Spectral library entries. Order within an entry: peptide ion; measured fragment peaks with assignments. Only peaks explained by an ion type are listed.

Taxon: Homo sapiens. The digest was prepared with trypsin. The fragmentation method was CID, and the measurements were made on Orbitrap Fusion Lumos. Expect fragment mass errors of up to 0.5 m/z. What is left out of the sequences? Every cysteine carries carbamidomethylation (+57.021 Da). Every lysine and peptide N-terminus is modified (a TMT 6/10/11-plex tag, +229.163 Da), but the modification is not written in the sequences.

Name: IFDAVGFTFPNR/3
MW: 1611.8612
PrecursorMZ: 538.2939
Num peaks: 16
386.32 68 y3
391.25 32 y6++
416.91 42 b6++
419.84 21 y7++
490.34 49 b2
532.33 94 prec-H2O+++
533.31 56 y4
605.36 100 b3
614.31 16 b9++
634.37 47 y5
676.43 48 b4
775.47 54 b5
781.49 54 y6
820.37 16 y7-H2O
832.46 59 b6
838.44 23 y7
Conf.: 99%

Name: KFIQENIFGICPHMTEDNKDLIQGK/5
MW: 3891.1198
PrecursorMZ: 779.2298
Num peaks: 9
552.75 34 b5++
609.92 42 b6++
666.56 61 b7++
768.46 77 b9++
854.53 31 y18+++
905.12 82 b11++
925.64 100 y12++
930.39 29 y20+++
1042.66 60 y14++
Conf.: 99%

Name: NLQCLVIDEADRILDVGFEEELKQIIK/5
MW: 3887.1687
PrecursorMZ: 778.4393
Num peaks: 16
376.34 12 y1
489.43 71 y2
490.40 16 y2 isotope
544.48 8 y5++
602.56 7 y3
730.59 22 y4
731.58 6 y4 isotope
790.93 100 y16-H2O+++
868.21 5 y10++
885.67 8 b13++
942.29 21 b14++
999.79 21 b15++
1049.36 51 b16++
1077.83 15 b17++
1096.67 29 b24+++ or y24-NH3+++
1151.35 6 b18++
Conf.: 99%